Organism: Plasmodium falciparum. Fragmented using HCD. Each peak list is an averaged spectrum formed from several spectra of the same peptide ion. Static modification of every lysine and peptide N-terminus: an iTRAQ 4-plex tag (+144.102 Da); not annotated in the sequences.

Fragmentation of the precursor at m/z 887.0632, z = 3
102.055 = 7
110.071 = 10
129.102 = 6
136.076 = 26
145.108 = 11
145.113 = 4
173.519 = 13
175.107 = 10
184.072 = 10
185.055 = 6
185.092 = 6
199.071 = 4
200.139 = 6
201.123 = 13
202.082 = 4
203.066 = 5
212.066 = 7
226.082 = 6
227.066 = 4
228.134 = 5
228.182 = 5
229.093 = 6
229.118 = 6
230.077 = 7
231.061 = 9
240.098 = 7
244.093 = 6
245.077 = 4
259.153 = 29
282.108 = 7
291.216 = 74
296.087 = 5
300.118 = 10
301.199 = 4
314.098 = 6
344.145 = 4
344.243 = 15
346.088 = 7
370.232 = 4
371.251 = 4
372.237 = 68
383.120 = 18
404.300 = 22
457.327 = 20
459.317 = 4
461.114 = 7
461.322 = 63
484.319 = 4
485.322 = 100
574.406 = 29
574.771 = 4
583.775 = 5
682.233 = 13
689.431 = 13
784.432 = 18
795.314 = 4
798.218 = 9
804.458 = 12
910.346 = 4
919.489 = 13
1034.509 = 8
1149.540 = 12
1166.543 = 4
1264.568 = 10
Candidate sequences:
1. NILPSDS[Phospho]SEDLDDDDDDLGLK (about even)
2. NILPSDSS[Phospho]EDLDDDDDDLGLK (less likely)
Peak labels (top candidate):
* 102.055 = immonium E
* 145.108 = tag ion
* 185.055 = int SD-18
* 185.092 = int PS
* 201.123 = int DL-28
* 203.066 = int SD
* 227.066 = int ED-18
* 229.118 = int DL
* 231.061 = int DD
* 245.077 = int ED
* 259.153 = b1
* 282.108 = int PSD-18
* 291.216 = y1
* 300.118 = int PSD
* 344.145 = int DLD
* 344.243 = a2
* 346.088 = int DDD
* 372.237 = b2
* 404.300 = y2
* 457.327 = a3
* 461.114 = int DDDD
* 461.322 = y3
* 485.322 = b3
* 574.406 = y4
* 689.431 = y5
* 784.432 = b6
* 804.458 = y6
* 919.489 = y7
* 1034.509 = y8
* 1149.540 = y9
* 1264.568 = y10